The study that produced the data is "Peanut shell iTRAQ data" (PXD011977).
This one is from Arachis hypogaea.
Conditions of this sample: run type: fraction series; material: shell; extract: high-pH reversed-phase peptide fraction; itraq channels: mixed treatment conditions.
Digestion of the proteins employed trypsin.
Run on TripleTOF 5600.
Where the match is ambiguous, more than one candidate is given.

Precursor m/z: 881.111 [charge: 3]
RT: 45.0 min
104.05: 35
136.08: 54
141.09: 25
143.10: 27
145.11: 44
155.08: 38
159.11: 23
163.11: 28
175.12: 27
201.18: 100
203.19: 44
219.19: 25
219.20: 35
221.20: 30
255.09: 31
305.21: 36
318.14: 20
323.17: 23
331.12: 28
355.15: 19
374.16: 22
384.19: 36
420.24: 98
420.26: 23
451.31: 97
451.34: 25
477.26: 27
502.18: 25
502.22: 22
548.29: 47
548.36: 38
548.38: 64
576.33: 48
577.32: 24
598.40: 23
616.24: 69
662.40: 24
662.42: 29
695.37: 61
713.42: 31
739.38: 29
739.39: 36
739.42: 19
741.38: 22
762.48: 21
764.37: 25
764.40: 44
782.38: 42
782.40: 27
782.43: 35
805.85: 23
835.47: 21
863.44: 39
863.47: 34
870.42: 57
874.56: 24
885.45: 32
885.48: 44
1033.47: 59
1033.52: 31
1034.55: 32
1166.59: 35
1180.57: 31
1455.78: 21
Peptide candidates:
  (itraq8)-DQFSVPGMSQDFLGDDFK(itraq8) - high
PTMs: an iTRAQ 8-plex tag on the N-terminus and an iTRAQ 8-plex tag on K18; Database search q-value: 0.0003; Precursor neutral mass: 2640.311 Da; Residues whose order the peaks leave open: V5-M8, S9-L13, G14-D15
Ions assigned: 420.24 is b1 | 451.31 is y1 | 616.24 is internal PGMSQD | 695.37 is b3 | 548.29 is b2 | 764.40 is b4-H2O | 305.21 is cleaved tag | 104.05 is immonium M | 1166.59 is b8 | 863.47 is b5-H2O | 885.45 is y5 | 713.42 is y3 | 331.12 is internal SQD | 782.40 is b4 | 598.40 is y2
Likely interfering peptide: (itraq8)-DGVYMYFEDNAGVIVNPK(itraq8), charge 3, m/z 880.46; its peaks: 477.26 is b2 | 576.33 is b3 | 739.39 is b4 | 874.56 is y5 | 1180.57 is b7